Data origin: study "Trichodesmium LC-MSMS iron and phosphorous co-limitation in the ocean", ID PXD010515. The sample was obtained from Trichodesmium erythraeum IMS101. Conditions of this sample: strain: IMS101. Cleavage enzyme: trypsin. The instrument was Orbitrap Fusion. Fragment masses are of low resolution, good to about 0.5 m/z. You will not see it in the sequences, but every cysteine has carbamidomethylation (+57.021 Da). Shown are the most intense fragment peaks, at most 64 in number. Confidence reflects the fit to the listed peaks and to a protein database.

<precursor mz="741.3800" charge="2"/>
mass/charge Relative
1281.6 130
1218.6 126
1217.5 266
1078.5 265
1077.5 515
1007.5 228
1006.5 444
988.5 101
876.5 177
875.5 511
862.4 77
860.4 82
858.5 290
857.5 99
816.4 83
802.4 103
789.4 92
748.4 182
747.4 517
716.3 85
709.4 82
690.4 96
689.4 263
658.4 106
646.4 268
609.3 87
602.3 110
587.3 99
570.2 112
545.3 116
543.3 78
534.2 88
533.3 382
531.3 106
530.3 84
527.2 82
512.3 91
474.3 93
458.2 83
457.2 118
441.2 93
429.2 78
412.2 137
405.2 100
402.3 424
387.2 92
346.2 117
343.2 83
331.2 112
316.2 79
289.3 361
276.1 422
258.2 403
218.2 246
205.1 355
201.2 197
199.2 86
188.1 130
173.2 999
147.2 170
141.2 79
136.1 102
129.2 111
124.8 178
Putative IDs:
#1 SIGM(+15.99)AMQTLMLAAK | very high
Modifications: oxidation on M4 | Elemental formula: C62H112N16O19S3 | Theoretical neutral mass: 1480.7452 Da | Explained intensity: 59% | Bond coverage: 12 of 13 | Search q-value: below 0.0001 | Organism: Trichodesmium erythraeum | Neutral mass: 1480.745 Da | Order taken from the database: S1-I2
Marked peaks: {"a2": 173.2, "y7": 747.4, "y10": 1077.5, "y8": 875.5, "y9": 1006.5, "y4": 402.3, "b3": 258.2, "y5": 533.3, "y3": 289.3, "y8-NH3": 858.5, "y6": 646.4, "y10+i": 1078.5, "y2": 218.2, "y9+i": 1007.5, "b2": 201.2, "y7+i": 748.4, "y8+i": 876.5, "y1": 147.2, "y12": 1281.6, "y1-H2O": 129.2, "b4": 405.2, "b4-H2O": 387.2, "y5+i": 534.2, "y8-H2O²⁺": 429.2}